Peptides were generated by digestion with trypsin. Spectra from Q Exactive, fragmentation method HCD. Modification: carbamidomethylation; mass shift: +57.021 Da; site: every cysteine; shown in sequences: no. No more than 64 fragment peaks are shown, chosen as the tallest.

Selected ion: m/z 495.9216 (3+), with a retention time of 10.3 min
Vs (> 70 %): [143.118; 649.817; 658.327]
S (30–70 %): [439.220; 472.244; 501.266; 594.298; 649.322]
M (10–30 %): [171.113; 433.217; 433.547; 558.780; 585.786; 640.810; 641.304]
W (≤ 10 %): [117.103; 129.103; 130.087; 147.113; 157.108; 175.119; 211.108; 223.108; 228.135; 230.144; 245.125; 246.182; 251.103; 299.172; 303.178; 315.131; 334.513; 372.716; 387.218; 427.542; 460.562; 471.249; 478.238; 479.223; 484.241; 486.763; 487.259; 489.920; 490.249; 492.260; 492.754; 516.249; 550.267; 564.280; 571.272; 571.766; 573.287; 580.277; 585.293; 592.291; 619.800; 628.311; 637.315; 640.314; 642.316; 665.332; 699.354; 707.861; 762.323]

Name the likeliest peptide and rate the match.
AVQADQERERQR - confident

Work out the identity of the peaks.
143.118  a2
157.108  y1-H2O
171.113  b2
175.119  y1
228.135  internal VQ
230.144  y3 2+
299.172  b3
303.178  y2
315.131  internal QAD
372.716  y5 2+
439.220  y10 3+
472.244  y11 3+
489.920  prec-H2O 3+
490.249  prec-NH3 3+
492.260  y7-H2O 2+
492.754  y7-NH3 2+
501.266  y7 2+
550.267  y8-NH3 2+
558.780  y8 2+
585.293  y9-H2O 2+
585.786  y9-NH3 2+
592.291  b10 2+
594.298  y9 2+
649.322  y10-H2O 2+
649.817  y10-NH3 2+
658.327  y10 2+
699.354  y11-NH3 2+
707.861  y11 2+